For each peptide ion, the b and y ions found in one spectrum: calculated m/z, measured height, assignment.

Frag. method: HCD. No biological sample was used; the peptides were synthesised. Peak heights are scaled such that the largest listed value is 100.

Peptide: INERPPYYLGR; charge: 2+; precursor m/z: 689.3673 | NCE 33
175.119	33	y1
228.134	16	b2
232.140	5	y2
305.669	2	b5++
345.224	4	y3
357.177	6	b3
384.706	2	y6++
433.232	13	y7++
435.727	3	b7++
508.288	5	y4
511.283	21	y8++
513.278	39	b4
575.804	5	y9++
632.825	3	y10++
768.404	9	y6
865.457	100	y7
870.447	10	b7
1033.510	20	b8
1146.594	8	b9
1203.616	12	b10

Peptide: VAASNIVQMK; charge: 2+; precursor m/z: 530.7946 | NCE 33
147.113	10	y1
171.113	82	b2
242.150	13	b3
278.153	15	y2
329.182	2	b4
366.707	1	y6++
406.212	27	y3
410.223	1	y7++
443.225	3	b5
445.742	1	y8++
505.280	49	y4
556.309	5	b6
618.364	18	y5
655.377	1	b7
732.407	27	y6
819.439	50	y7
890.476	100	y8
961.514	50	y9

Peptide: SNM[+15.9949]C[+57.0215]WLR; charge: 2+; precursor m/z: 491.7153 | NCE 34
175.119	100	y1
202.082	26	b2
288.203	70	y2
349.118	16	b3
474.282	60	y3

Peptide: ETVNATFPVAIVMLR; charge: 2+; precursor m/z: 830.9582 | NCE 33
175.119	59	y1
231.098	9	b2
288.203	6	y2
330.166	12	b3
419.243	7	y3
515.246	6	b5
518.312	8	y4
702.433	7	y6
898.554	100	y8
1045.623	48	y9
1146.670	56	y10
1217.708	18	y11
1331.750	31	y12

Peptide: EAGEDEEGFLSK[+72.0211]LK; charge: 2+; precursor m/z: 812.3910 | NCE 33
147.113	33	y1
201.087	15	b2
258.108	16	b3
260.197	29	y2
387.151	8	b4
460.313	30	y3
502.178	4	b5
547.345	71	y4
619.319	3	y10++
631.221	4	b6
660.429	52	y5
807.497	28	y6
864.519	100	y7
993.562	62	y8
1122.604	33	y9
1237.631	58	y10
1366.674	8	y11
1423.695	23	y12

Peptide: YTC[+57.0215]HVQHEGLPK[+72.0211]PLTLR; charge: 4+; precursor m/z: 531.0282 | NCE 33
175.119	8	y1
265.118	2	b2
288.203	3	y2
300.197	9	y5++
389.251	18	y3
448.782	2	y7++
502.335	13	y4
556.733	7	b9++
599.388	100	y5
661.801	1	b11++
799.504	1	y6
896.556	1	y7
1112.458	3	b9

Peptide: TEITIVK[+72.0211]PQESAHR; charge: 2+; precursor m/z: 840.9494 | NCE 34
175.119	16	y1
231.098	40	b2
312.178	3	y2
344.182	9	b3
412.704	4	y7++
445.229	14	b4
470.247	11	y4
512.762	5	y8++
558.313	4	b5
599.290	3	y5
824.401	100	y7
1024.517	45	y8
1123.585	58	y9
1236.670	19	y10
1337.717	18	y11
1450.801	8	y12